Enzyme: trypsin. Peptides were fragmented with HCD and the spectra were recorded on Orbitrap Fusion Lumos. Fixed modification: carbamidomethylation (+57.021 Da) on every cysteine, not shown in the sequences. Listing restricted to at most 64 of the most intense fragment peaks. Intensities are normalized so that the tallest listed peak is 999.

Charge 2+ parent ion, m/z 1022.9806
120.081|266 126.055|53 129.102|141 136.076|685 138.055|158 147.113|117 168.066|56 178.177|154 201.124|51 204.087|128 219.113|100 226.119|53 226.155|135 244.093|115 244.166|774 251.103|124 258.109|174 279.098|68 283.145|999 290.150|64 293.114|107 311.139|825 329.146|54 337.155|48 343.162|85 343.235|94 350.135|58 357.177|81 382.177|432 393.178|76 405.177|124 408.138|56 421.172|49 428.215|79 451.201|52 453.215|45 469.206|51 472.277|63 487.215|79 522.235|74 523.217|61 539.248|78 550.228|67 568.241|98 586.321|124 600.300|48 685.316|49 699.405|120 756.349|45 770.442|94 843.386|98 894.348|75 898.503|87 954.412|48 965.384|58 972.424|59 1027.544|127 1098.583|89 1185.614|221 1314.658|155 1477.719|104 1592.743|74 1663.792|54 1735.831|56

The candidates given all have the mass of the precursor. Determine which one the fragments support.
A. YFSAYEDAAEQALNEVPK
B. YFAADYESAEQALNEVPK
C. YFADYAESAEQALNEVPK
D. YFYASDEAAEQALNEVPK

Result: B, YFAADYESAEQALNEVPK.

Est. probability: 99%
Annotated peaks: 120.08 [imm. F], 129.10 [y1-H2O], 136.08 [imm. Y], 147.11 [y1], 219.11 [int. FA], 226.16 [y2-H2O], 244.09 [int. NE], 244.17 [y2], 251.10 [int. DY-CO], 258.11 [int. EQ], 279.10 [int. DY], 283.15 [a2], 290.15 [int. FAA], 293.11 [int. YE], 311.14 [b2], 329.15 [int. AEQ], 343.16 [int. NEV], 343.24 [y3], 350.14 [int. ADY], 357.18 [int. LNE], 382.18 [b3], 405.18 [int. FAAD], 408.14 [int. DYE], 421.17 [int. AADY], 428.22 [int. ALNE], 453.22 [b4], 472.28 [y4], 550.23 [b5-H2O], 568.24 [b5], 586.32 [y5], 699.41 [y6], 770.44 [y7], 898.50 [y8], 1027.54 [y9], 1098.58 [y10], 1185.61 [y11], 1314.66 [y12], 1477.72 [y13], 1592.74 [y14], 1663.79 [y15]